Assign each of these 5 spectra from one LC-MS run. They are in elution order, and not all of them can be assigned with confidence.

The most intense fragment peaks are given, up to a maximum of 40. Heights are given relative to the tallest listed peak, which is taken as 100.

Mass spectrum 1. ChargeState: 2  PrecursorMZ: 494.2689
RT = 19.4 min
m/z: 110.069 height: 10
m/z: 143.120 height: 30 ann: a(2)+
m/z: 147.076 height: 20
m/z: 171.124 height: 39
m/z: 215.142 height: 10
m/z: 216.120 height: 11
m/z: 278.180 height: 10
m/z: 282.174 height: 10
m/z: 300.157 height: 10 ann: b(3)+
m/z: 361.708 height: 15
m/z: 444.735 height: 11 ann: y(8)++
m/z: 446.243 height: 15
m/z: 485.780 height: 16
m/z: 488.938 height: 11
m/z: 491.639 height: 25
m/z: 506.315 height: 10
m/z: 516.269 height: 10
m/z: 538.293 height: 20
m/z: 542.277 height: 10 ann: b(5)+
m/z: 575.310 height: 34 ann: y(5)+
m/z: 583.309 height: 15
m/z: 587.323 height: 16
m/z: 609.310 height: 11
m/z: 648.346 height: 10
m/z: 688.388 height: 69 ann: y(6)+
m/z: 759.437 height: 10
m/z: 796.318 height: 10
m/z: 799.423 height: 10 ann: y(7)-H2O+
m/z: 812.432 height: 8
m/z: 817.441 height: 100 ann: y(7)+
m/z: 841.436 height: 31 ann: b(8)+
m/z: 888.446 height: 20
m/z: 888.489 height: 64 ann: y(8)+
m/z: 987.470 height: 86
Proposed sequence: VAELEVAEK
ID confidence: 85%
Runners-up: something else, probability 15%

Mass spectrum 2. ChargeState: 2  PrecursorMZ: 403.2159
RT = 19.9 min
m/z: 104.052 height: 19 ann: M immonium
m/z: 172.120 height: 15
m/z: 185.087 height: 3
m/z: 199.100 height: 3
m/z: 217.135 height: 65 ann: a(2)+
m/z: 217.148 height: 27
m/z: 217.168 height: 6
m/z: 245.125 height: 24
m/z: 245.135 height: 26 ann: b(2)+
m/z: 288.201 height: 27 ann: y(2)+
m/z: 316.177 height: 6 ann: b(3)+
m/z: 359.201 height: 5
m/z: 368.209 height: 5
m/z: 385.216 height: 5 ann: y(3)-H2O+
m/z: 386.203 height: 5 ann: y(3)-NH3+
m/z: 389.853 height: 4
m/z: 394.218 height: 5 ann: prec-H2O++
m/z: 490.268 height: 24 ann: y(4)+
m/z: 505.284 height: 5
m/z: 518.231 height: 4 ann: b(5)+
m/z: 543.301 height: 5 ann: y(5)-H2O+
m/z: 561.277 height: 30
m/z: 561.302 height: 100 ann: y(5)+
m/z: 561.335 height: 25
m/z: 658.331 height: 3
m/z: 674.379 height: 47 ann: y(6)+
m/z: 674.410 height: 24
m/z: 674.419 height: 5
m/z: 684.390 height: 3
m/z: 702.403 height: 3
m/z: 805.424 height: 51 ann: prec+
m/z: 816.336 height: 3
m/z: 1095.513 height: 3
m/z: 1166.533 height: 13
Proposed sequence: MLASDLR
ID confidence: 70%
Runners-up: something else, probability 30%

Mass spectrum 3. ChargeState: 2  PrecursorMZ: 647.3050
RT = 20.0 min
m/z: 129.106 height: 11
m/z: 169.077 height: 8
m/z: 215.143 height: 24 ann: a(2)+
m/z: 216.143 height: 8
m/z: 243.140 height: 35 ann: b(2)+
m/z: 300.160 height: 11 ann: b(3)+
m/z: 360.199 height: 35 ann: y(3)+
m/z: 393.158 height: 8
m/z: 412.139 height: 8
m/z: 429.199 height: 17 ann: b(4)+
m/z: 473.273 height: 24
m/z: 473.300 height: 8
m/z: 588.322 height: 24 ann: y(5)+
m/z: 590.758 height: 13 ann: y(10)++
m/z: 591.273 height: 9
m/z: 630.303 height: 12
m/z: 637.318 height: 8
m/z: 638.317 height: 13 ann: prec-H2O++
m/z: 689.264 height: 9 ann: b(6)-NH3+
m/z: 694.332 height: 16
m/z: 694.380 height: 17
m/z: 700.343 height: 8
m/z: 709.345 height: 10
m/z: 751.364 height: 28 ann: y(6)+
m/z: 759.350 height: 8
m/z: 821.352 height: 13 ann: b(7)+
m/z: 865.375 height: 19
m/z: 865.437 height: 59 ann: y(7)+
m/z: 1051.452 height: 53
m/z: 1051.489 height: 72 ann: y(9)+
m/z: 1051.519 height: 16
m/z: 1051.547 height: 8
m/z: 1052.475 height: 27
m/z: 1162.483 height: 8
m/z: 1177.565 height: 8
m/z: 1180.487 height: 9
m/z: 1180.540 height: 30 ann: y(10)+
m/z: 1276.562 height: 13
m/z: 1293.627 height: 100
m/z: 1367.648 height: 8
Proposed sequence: IEGENYDLGQR
ID confidence: 95%
Runners-up: none close

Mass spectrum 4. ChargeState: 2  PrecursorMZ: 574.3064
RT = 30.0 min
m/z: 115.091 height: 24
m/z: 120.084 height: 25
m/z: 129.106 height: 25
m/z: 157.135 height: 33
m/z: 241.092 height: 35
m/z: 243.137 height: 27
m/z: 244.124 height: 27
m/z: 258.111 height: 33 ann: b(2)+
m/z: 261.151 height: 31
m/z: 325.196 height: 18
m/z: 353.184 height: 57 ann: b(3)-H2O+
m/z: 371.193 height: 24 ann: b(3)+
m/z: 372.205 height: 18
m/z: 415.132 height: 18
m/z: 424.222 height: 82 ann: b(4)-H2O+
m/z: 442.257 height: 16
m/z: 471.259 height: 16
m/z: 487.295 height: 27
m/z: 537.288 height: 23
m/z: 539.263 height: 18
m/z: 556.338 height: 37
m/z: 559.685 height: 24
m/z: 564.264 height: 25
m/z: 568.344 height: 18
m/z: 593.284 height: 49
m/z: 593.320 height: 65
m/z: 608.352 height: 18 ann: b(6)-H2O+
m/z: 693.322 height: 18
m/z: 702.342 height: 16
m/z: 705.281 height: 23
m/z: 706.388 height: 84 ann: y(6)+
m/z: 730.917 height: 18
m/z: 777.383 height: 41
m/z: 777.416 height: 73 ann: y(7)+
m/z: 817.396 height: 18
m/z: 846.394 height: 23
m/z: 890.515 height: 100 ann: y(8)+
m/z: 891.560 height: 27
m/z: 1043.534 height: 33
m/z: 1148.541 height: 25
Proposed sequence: EQLAIAEFAR
ID confidence: 50%
Runners-up: something else, probability 50%

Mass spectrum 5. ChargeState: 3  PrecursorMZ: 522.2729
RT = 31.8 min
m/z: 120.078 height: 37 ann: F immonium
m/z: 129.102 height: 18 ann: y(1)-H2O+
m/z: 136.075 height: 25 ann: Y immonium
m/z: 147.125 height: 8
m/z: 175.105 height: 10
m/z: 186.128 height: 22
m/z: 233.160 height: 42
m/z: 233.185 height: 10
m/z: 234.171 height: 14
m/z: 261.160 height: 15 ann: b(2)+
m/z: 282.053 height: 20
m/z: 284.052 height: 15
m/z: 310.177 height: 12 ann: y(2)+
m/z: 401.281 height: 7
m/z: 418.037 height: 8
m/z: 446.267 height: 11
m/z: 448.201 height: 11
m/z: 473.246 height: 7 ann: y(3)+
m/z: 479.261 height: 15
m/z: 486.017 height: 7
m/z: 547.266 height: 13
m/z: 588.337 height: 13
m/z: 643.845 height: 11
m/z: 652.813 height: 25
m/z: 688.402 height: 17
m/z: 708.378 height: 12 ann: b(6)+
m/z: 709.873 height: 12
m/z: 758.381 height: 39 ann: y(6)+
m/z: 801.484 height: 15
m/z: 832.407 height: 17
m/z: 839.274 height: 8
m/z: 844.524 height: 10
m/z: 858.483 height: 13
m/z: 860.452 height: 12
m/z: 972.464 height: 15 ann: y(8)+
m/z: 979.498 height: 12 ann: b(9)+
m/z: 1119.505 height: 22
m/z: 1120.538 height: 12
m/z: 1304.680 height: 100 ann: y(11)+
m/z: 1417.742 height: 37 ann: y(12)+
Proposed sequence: FIGKFDVGDLYYK
ID confidence: 95%
Runners-up: none close

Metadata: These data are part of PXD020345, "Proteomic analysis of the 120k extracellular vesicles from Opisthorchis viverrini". Sample from Opisthorchis viverrini. Experimental condition: material: 120k extracellular vesicles from adult worm excretory/secretory products; medium: RPMI 1640 with 1% glucose; extract: surface peptides (trypsin shaving). Enzymatic digestion was performed using trypsin. Measured on TripleTOF 6600.